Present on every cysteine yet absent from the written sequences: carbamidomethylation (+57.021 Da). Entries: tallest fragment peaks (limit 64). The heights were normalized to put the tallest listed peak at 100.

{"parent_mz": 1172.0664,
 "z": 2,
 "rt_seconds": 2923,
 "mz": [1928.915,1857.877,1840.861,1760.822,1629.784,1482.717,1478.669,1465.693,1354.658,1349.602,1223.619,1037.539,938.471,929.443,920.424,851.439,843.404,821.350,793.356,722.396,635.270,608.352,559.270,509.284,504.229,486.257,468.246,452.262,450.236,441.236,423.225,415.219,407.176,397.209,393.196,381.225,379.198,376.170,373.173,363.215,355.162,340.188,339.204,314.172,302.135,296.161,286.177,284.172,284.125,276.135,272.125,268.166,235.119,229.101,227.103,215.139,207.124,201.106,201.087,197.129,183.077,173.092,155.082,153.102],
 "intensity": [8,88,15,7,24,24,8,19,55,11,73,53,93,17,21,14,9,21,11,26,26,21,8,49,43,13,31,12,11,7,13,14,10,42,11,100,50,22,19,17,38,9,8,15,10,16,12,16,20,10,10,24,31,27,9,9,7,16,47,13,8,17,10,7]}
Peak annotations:
- 381.23: y3
- 938.47: y9
- 1857.88: y16
- 1223.62: y11
- 1354.66: y12
- 1037.54: y10
- 509.28: y5
- 201.09: b2
- 504.23: internal PMFQ
- 397.21: b4-H2O
- 235.12: internal PH
- 468.25: b5-H2O
- 229.10: internal PM
- 722.40: y7
- 635.27: internal PMFQM
- 1482.72: y13
- 1629.78: y14
- 376.17: internal PMF
- 821.35: internal PMFQMW
- 608.35: y6
- 1465.69: y13-NH3
- 173.09: a2
- 929.44: y16++
- 363.22: y3-H2O
- 284.17: y2
- 296.16: b3-H2O
- 201.11: internal PM-CO
- 314.17: b3
- 1840.86: y16-NH3
- 851.44: y8
- 415.22: b4
- 197.13: internal LT-H2O
- 486.26: b5
- 452.26: y4
- 286.18: a3
- 276.14: internal FQ
- 407.18: internal MFQ
- 215.14: internal LT
- 843.40: b8-H2O
- 1928.92: y17
- 183.08: b2-H2O
- 1760.82: y15
- 207.12: internal PH-CO
Likeliest peptide: EALTAPMFQMWVSENVGAPHK
ID confidence: 0.99
Modified residues: none
Molecular formula: C105H159N27O30S2
Monoisotopic mass: 2342.1188 Da
Error: -0.2 ppm
Share of listed intensity explained: 79%
Neutral mass: 2342.118 Da
Residues whose order the peaks leave open: E1-A2, H20-K21

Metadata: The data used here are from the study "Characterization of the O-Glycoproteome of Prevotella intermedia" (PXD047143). This sample is of Prevotella intermedia ATCC 25611 = DSM 20706 origin. Conditions of this sample: strain: ATCC 25611. Enzyme: trypsin. Spectra were acquired on Orbitrap Fusion Lumos.